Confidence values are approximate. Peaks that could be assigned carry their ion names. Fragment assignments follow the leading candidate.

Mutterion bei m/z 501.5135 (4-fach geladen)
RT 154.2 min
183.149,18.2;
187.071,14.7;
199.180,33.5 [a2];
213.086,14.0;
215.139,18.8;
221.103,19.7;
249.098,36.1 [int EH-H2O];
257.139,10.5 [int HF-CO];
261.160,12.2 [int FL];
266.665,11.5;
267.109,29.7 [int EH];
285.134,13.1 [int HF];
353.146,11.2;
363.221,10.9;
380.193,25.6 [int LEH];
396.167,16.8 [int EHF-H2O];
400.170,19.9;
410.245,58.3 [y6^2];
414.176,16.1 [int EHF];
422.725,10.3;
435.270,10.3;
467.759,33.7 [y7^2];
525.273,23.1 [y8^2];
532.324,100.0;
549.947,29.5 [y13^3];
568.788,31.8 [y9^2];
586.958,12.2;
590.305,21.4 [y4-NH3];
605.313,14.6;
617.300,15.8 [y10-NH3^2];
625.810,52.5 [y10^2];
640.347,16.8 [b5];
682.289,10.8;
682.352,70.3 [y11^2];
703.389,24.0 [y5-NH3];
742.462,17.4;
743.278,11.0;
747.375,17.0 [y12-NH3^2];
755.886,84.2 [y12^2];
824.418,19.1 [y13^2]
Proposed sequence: LLEHFLNSDDVIFRER
Match confidence: 0.99
PTMs: none | Calculated mass: 2002.0272 Da | Matched intensity: 68% | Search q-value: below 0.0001 | Protein: Phosphoenolpyruvate-protein phosphotransferase (ptsI, Q8KFW6) | Measured neutral mass: 2002.025 Da | Residues the ladder does not order: L1-E3, V11-R16

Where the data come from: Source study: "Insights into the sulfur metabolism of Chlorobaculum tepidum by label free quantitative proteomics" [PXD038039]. The sample is from Chlorobaculum tepidum TLS. The sample: material: whole cell lysate; time: 40 hours post incubation. Enzymatic digestion was performed using trypsin. MS2 fragmentation method: HCD.